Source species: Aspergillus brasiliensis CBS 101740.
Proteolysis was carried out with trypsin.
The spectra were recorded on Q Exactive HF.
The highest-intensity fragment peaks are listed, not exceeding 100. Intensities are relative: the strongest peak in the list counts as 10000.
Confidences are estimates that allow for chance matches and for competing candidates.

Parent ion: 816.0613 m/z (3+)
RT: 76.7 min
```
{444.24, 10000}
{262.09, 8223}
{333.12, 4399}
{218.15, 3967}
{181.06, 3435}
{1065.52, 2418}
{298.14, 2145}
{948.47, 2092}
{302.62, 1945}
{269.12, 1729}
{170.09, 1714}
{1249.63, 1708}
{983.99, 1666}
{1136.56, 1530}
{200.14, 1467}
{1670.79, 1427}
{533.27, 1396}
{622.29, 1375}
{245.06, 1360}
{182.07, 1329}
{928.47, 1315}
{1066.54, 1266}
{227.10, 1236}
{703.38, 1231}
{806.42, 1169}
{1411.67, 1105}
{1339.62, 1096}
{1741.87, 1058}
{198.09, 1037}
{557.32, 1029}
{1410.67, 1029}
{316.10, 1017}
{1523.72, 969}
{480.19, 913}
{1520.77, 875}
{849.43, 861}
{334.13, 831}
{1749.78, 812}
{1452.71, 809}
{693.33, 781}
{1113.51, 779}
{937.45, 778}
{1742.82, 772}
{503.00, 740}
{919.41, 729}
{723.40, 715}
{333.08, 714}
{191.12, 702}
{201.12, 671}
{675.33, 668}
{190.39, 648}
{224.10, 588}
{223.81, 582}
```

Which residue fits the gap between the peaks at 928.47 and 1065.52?
For a gap of 137.05, the match is histidine (H), with residue mass 137.06.

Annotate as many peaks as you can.
y2 +AK at 218.15, y4 +PE at 444.24, y5 +I at 557.32, y9 at 928.47, y10 +H at 1065.52, y10++ at 533.27, y11 +A at 1136.56, y12 +L at 1249.63, y14++ +GV at 703.38, y15 +D at 1520.77, y18++ +FDI at 948.47, y19++ +A at 983.99, b2 +NM(ox) at 262.09, b3 +A at 333.12, b4 +F at 480.19, y2-H2O at 200.14, y2-NH3 at 201.12, b2-CH4SO at 198.09, b2-NH3 at 245.06, b3-CH4SO at 269.12, b3-NH3 at 316.10, internal PE at 227.10, internal PEA at 298.14

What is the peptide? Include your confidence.
NM(ox)AFAFDIDGVLAHGNEAIPEAK, 99%